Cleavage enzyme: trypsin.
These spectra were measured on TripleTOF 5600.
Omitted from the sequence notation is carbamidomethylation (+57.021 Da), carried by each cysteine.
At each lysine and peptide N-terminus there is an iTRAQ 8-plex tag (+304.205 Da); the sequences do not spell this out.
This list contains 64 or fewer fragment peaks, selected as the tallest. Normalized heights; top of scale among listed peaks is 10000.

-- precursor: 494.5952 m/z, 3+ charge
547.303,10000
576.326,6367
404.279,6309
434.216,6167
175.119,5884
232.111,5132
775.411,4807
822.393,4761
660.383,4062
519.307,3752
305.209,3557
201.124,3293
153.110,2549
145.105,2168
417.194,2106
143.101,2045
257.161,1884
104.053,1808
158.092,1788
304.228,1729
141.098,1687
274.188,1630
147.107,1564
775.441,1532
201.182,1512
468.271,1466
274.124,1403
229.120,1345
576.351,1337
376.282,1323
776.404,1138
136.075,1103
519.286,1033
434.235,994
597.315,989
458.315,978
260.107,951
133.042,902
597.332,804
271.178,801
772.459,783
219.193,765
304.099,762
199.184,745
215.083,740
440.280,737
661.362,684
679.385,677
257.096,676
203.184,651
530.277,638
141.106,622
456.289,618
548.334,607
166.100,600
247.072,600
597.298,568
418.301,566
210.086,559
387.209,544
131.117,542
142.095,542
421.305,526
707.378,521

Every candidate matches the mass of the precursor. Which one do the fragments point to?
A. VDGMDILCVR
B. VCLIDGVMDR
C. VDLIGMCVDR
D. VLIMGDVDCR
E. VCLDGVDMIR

A
b and y ions that find a matching peak: 11 for A, 2 for B, 3 for C, 2 for D and 2 for E.

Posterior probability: 99%
Identified fragments:
- y1, 175.119
- y2, 274.188
- y3, 434.216
- y4, 547.303
- y5, 660.383
- y6, 775.411
- b1, 404.279
- b2, 519.307
- b3, 576.326
- b4, 707.378
- b5, 822.393
- y1-NH3, 158.092
- y2-NH3, 257.161
- y3-NH3, 417.194
- y4-NH3, 530.277
- a1, 376.282
- a3, 548.334
- int. DI-CO, 201.124
- int. DI, 229.120
- int. CV-CO, 232.111
- int. CV, 260.107
- int. LC, 274.124
- imm. M, 104.053
- imm. C(cam), 133.042